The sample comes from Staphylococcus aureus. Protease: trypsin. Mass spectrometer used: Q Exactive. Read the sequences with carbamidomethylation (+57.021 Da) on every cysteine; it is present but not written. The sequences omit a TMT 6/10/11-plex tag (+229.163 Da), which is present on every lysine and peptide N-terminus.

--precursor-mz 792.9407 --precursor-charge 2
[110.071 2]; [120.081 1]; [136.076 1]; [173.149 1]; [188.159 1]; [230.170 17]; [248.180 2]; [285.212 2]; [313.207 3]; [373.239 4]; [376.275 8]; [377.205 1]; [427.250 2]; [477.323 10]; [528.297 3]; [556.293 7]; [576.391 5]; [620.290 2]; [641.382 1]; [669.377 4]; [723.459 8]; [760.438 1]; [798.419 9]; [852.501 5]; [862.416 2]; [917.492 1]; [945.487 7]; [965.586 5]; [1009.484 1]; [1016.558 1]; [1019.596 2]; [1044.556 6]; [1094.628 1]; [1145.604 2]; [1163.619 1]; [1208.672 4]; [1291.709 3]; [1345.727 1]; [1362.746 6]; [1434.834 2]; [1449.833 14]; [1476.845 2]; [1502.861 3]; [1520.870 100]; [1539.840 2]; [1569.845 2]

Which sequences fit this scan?
#1 M(ox)NELEFVTK, high

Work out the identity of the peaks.
- y1, 376.275
- y2, 477.323
- y3, 576.391
- y4, 723.459
- y5, 852.501
- y6, 965.586
- y7, 1094.628
- y8, 1208.672
- b1, 377.205
- b3, 620.290
- b5, 862.416
- b6, 1009.484
- b2-CH4SO, 427.250
- b3-CH4SO, 556.293
- b4-CH4SO, 669.377
- b5-CH4SO, 798.419
- b6-CH4SO, 945.487
- b7-CH4SO, 1044.556
- b8-CH4SO, 1145.604
- Imm-F, 120.081
- intact tag, 230.170

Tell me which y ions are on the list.
y1, y2, y3, y4, y5, y6, y7 and y8.

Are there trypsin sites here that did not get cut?
It has none.

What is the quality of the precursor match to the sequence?
Computed m/z 792.9390, giving +2.1 ppm error.

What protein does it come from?
Uncharacterized hydrolase SAV1398 (SAV1398, Q99U87), residues 1 to 9.